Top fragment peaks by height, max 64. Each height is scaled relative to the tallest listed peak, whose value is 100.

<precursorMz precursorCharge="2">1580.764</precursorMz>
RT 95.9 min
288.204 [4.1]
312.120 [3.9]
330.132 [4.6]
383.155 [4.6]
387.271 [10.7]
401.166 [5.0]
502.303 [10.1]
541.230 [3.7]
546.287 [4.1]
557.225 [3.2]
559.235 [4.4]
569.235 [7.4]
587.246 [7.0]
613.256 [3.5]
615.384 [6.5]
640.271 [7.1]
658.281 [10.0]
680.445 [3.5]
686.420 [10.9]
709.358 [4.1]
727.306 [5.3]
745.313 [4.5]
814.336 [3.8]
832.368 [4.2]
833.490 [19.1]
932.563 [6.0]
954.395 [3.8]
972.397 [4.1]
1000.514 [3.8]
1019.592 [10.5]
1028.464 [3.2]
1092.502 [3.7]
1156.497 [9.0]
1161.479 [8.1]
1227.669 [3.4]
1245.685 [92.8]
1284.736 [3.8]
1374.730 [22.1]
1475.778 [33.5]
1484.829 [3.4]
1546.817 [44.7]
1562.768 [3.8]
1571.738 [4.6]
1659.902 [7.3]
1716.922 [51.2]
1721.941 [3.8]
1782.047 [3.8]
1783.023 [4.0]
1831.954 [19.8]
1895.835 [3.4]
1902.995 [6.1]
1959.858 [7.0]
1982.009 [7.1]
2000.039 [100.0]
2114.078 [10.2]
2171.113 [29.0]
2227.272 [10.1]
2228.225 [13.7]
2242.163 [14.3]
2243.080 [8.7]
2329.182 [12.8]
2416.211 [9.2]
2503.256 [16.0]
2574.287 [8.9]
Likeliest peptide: EEAAWASSSAGNPADGLATEPESVFALDVLR [high]
Modifications: none
Chemical formula: C137H210N36O50
Explained intensity: 85%
Protein: Surfeit locus protein 6 (SURF6, O75683)
Observed mass: 3159.513 Da
Residues the ladder does not order: E1-A3, P21-E22, L30-R31
Peak assignments:
2000.039  y19
1245.685  y11
1716.922  y16
1546.817  y14
1475.778  y13
2171.113  y21
1374.730  y12
1831.954  y17
833.490  y7
2503.256  y25
2242.163  y22
2329.182  y23
686.420  y6
387.271  y3
1019.592  y9
2114.078  y20
502.303  y4
658.281  b6
2416.211  y24
2574.287  y26
1161.479  b12
569.235  b5-H2O
1659.902  y15
640.271  b6-H2O
1982.009  y19-H2O
587.246  b5
615.384  y5
1902.995  y18
932.563  y8
727.306  b7-H2O
401.166  b4
383.155  b4-H2O
1571.738  precursor-H2O^2+
330.132  b3
745.313  b7
972.397  b10-H2O
288.204  y2
312.120  b3-H2O
814.336  b8-H2O
1000.514  y19^2+
1227.669  y11-H2O

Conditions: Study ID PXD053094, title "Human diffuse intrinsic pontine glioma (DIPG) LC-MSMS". Source species: Homo sapiens. Sample details: material: anti-Flag immunoprecipitate from whole-cell lysate; extract: Flag affinity pull-down, SDS-PAGE gel bands. The proteins were cleaved with trypsin. The measurements used Q Exactive HF as the mass spectrometer and HCD for fragmentation.